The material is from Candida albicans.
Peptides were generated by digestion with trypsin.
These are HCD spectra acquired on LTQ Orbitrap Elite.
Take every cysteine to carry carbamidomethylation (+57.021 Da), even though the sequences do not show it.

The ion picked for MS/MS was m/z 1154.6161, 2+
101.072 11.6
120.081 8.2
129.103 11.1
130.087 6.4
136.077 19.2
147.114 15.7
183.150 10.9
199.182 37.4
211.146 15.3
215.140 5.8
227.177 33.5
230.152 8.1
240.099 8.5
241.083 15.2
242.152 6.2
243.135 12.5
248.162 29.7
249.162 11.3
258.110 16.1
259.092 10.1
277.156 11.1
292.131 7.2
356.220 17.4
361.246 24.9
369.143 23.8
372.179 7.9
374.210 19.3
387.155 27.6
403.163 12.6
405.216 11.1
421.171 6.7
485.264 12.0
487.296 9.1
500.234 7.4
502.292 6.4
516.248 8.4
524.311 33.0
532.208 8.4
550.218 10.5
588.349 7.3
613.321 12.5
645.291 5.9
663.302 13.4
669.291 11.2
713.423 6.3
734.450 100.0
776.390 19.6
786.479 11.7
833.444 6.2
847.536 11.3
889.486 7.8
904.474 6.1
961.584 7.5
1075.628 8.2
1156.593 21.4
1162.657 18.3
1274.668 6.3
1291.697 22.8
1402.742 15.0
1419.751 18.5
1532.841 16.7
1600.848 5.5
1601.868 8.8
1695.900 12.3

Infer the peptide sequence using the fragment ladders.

Precursor (2+) at m/z 1154.6161: neutral mass 2307.218 Da.

The y series goes from the C-terminus, and its starting value is water plus a proton (19.018):
y1 147.114: +128.096 = K
y2 248.162: +101.048 = T
y3 361.246: +113.084 = L/I
y4 524.311: +163.065 = Y
y6 734.450: +210.139 = a gap that may be L/I + P (this step gives no order)
y7 847.536: +113.086 = L/I
y8 961.584: +114.048 = N
y9 1075.628: +114.044 = N
y10 1162.657: +87.029 = S
y11 1291.697: +129.040 = E
y12 1419.751: +128.054 = Q
y13 1532.841: +113.090 = L/I
y14 1695.900: +163.059 = Y
Beyond the last y ion, up to the whole peptide (MH+): 612.32 = residues not identified by this step

b series read N-terminus first; origin at a proton (1.007):
b2 227.177: +226.170 = perhaps L/I + L/I
b3 356.220: +129.043 = E
b4 485.264: +129.044 = E
b5 613.321: +128.057 = Q
b6 776.390: +163.069 = Y

From these steps alone: <226.170>EEQYLQESNNL<210.139>YLTK. Mass does not tell L from I, so L stands for either.

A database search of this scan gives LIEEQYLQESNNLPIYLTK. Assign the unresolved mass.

LI accounts for the 226.170 gap (calc. 226.168).
PI accounts for the 210.139 gap (calc. 210.137).
Calculated mass 2307.200 Da; observed 2307.218 Da.

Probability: 99%
Peaks accounted for: 147.11 [y1] | 248.16 [y2] | 361.25 [y3] | 524.31 [y4] | 734.45 [y6] | 847.54 [y7] | 961.58 [y8] | 1075.63 [y9] | 1162.66 [y10] | 1291.70 [y11] | 1419.75 [y12] | 1532.84 [y13] | 1695.90 [y14] | 227.18 [b2] | 356.22 [b3] | 485.26 [b4] | 613.32 [b5] | 776.39 [b6] | 129.10 [y1-H2O] | 130.09 [y1-NH3] | 230.15 [y2-H2O] | 1274.67 [y11-NH3] | 1402.74 [y12-NH3] | 199.18 [a2] | 183.15 [int LP-CO] | 211.15 [int LP] | 215.14 [int LT] | 240.10 [int EQ-H2O] | 241.08 [int EE-H2O] | 242.15 [int LQ] | 243.14 [int IE] | 249.16 [int YL-CO] | 258.11 [int EQ] | 259.09 [int EE] | 277.16 [int YL] | 292.13 [int QY] | 369.14 [int EEQ-H2O] | 372.18 [int IEE] | 374.21 [int PIY] | 387.16 [int EEQ] | 405.22 [int QYL] | 487.30 [int LPIY] | 550.22 [int EEQY] | 101.07 [imm Q] | 136.08 [imm Y]